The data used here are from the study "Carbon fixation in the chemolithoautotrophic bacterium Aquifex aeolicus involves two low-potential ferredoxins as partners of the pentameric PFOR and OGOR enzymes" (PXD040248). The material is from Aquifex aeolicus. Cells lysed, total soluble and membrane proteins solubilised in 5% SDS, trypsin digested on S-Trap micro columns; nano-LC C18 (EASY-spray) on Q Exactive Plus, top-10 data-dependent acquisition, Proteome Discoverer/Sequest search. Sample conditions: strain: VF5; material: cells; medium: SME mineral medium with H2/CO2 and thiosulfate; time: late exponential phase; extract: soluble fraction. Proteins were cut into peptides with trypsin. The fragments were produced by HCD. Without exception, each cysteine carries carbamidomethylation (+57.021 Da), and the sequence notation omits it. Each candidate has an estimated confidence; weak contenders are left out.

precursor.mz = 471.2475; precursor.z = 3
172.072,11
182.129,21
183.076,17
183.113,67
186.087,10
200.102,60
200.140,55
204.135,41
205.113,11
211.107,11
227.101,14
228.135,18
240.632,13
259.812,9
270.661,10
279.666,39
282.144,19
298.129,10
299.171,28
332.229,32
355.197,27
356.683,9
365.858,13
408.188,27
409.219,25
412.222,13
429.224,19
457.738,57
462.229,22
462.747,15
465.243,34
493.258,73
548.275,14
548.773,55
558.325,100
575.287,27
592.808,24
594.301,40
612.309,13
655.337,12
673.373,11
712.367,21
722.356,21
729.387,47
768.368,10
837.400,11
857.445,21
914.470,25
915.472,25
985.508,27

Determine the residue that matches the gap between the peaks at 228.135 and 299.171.
The residue matching the gap of 71.036 is alanine (A), residue mass 71.037.

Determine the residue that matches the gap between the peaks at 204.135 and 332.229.
Gap of 128.094 observed, consistent with residue mass 128.095 for lysine (K).

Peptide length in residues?
The peptide has 15 residues.

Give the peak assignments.
| m/z | ion |
|---|---|
| 204.135 | y(2) +GK |
| 332.229 | y(3) +K |
| 558.325 | y(5) +PE |
| 279.666 | y(5)²⁺ |
| 729.387 | y(7) +GN |
| 857.445 | y(9) +GA |
| 429.224 | y(9)²⁺ |
| 914.470 | y(10) +G |
| 457.738 | y(10)²⁺ |
| 985.508 | y(11) +A |
| 493.258 | y(11)²⁺ |
| 592.808 | y(13)²⁺ +AQ |
| 228.135 | b(2) +QV |
| 299.171 | b(3) +A |
| 612.309 | b(7) |
| 270.661 | y(5)-H2O²⁺ |
| 655.337 | y(6)-NH3 |
| 712.367 | y(7)-NH3 |
| 356.683 | y(7)-NH3²⁺ |
| 548.275 | y(12)-H2O²⁺ |
| 548.773 | y(12)-NH3²⁺ |
| 211.107 | b(2)-NH3 |
| 282.144 | b(3)-NH3 |
| 409.219 | b(4)-H2O |
| 594.301 | b(7)-H2O |
| 722.356 | b(9)-H2O |
| 200.140 | a(2) |
| 465.243 | parent-H2O³⁺ |
| 172.072 | int GN |
| 186.087 | int AGG |
| 200.102 | int AQ |
| 227.101 | int PE |
| 355.197 | int PEK |
| 412.222 | int PEKG |
| 915.472 | y(10) 13C |

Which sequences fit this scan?
  QVAQAGGAGNPEKGK	secure

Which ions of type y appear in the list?
y2, y3, y5, y7, y9, y10, y11 and y13.